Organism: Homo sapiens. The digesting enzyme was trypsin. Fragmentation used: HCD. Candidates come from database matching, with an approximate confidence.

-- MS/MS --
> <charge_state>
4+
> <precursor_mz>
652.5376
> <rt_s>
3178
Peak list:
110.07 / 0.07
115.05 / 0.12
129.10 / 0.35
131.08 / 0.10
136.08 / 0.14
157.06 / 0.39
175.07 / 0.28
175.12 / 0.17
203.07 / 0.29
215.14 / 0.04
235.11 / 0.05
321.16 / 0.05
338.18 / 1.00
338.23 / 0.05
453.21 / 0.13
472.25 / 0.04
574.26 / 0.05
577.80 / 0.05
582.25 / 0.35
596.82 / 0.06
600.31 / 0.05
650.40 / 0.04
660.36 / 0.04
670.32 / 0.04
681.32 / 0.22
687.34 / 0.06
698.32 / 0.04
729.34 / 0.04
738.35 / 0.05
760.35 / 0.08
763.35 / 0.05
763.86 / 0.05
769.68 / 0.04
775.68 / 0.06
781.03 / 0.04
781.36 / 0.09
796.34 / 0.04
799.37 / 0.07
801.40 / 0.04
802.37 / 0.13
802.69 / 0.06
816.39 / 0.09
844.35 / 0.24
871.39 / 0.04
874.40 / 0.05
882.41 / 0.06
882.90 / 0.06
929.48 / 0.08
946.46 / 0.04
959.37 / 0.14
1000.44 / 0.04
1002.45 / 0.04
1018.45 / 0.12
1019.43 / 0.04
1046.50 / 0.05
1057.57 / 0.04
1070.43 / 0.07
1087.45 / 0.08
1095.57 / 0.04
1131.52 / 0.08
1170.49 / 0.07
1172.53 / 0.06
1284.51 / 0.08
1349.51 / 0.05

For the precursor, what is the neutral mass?
2606.121 Da, the result of (m/z minus 1.00728) times 4.

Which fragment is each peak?
175.12 y1+; 338.18 y2+; 453.21 y3+; 582.25 y4+; 681.32 y5+; 844.35 y6+; 959.37 y7+; 1087.45 y8+; 203.07 b2+; 574.26 b5+; 687.34 b6+; 802.37 b7+; 1018.45 b9+; 1131.52 b10+; 882.41 b15++; 321.16 y2-NH3+; 1070.43 y8-NH3+; 1284.51 y10-CH4SO+; 670.32 b6-NH3+; 871.39 b8-H2O+; 1000.44 b9-H2O+; 175.07 a2+; 472.25 internal-SRLD; 136.08 imm Y

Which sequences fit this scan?
SDQSRLDSELKNM[+15.9949]QDM[+31.9898]VEDYR
ID confidence: 0.90